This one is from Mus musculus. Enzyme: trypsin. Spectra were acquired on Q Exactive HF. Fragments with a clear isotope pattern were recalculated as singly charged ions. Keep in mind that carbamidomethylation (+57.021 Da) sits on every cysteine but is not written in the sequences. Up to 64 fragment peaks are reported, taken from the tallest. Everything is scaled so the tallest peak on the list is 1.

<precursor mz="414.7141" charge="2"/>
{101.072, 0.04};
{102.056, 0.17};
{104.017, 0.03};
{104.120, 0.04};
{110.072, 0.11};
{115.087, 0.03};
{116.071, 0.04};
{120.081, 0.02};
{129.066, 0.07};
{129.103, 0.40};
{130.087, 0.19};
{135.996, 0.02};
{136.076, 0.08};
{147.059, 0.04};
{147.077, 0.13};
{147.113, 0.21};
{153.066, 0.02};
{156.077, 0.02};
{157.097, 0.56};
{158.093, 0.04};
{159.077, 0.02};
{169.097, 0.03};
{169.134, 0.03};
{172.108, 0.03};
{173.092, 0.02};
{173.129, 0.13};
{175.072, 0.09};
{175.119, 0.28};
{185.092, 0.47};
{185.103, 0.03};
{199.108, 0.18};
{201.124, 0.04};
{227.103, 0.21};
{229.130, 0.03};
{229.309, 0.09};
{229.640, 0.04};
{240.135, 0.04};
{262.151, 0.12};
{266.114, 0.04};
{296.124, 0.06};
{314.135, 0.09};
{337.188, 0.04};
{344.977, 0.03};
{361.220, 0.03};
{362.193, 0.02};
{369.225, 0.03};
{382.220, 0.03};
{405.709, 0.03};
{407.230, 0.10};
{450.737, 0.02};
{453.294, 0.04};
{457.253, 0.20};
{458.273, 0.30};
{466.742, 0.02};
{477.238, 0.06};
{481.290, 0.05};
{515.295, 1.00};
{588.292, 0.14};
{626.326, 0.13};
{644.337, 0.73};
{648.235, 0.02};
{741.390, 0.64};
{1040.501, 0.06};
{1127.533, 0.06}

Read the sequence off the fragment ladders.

Charge 2+ and m/z 414.7141 put the neutral mass of the precursor at 827.414 Da.

Series: y; read from: C-terminus; start: water plus a proton (19.018):
y1 175.119: +156.101 = R
y2 262.151: +87.032 = S
y3 361.220: +99.069 = V
y4 458.273: +97.053 = P
y5 515.295: +57.022 = G
y6 644.337: +129.042 = E
y7 741.390: +97.053 = P
MH+ exceeds the last y ion by 87.03, corresponding to S

The b series goes from the N-terminus, and its starting value is a proton (1.007):
b2 185.092: +184.085 = a mass that would fit P + S
b3 314.135: +129.043 = E

The peptide in the match is SPEGPVSR, at 827.414 Da by calculation.

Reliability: 99%
Fragment matches: 102.056 [immonium E]; 157.097 [a(2)]; 158.093 [y(1)-NH3]; 175.119 [y(1)]; 185.092 [b(2)]; 199.108 [internal-PE-CO]; 227.103 [internal-PE]; 229.640 [y(4) 2+]; 262.151 [y(2)]; 296.124 [b(3)-H2O]; 314.135 [b(3)]; 361.220 [y(3)]; 362.193 [y(7)-H2O 2+]; 405.709 [precursor-H2O 2+]; 458.273 [y(4)]; 515.295 [y(5)]; 626.326 [y(6)-H2O]; 644.337 [y(6)]; 741.390 [y(7)]